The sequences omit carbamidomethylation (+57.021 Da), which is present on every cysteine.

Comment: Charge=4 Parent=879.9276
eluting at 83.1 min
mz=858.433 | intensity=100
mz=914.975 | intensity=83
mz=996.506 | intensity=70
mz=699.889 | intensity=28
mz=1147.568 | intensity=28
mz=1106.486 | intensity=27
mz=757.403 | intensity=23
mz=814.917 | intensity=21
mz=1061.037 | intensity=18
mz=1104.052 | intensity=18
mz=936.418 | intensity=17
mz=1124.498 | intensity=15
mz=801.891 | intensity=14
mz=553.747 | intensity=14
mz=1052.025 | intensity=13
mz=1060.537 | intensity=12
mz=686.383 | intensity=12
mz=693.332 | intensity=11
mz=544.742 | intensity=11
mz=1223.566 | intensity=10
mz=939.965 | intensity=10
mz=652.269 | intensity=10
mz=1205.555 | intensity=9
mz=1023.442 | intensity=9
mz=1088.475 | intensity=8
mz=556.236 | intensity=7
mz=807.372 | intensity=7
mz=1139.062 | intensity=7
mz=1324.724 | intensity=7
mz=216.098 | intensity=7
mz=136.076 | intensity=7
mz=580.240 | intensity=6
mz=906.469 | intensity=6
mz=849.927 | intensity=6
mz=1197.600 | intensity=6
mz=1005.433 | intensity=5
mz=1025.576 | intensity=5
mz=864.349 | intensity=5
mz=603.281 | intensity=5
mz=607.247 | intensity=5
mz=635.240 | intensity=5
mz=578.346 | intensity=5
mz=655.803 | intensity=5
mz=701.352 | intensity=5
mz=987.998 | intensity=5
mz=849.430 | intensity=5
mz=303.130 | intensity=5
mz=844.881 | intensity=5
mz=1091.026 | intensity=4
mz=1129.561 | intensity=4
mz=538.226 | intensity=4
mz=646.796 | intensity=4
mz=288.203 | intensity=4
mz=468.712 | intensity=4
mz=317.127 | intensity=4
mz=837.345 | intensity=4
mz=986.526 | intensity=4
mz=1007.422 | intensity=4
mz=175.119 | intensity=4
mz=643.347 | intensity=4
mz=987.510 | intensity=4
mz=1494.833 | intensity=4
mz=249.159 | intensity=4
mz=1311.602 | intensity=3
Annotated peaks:
- immonium Y, 136.076
- int. SQ, 216.098
- y2+, 288.203
- int. SSQ, 303.130
- b8++, 468.712
- b10-H2O++, 553.747
- y10++, 578.346
- b11-H2O++, 603.281
- b12-H2O++, 646.796
- b12++, 655.803
- y6+, 686.383
- b6+, 693.332
- y12++, 699.889
- y13++, 757.403
- b7+, 807.372
- y14++, 814.917
- b15++, 844.881
- y15-H2O++, 849.430
- y15-NH3++, 849.927
- y15++, 858.433
- y16-NH3++, 906.469
- y16++, 914.975
- b8+, 936.418
- y17-H2O++, 987.510
- y17-NH3++, 987.998
- y17++, 996.506
- b9-H2O+, 1005.433
- b9+, 1023.442
- y9-NH3+, 1025.576
- y18-NH3++, 1052.025
- y18++, 1060.537
- y18++ 13C, 1061.037
- y19++, 1104.052
- b10-H2O+, 1106.486
- b10+, 1124.498
- y20-NH3++, 1139.062
- y20++, 1147.568
- b11-H2O+, 1205.555
- b11+, 1223.566
What it could be: {"VNNDHINESTVSSQYLSDDNELSLRPATERI": "confident"}
Modifications: none
Formula: C146H234N44O57
Backbone bonds with an ion: 17 of 30
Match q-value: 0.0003
Precursor neutral mass: 3515.681 Da
Residues the ladder does not order: V1-I6, N20-E21, L22-R25, P26-E29, R30-I31

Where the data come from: The sample comes from Saccharomyces cerevisiae. The enzyme used for digestion was trypsin. The mass spectrometer was Orbitrap Fusion Lumos.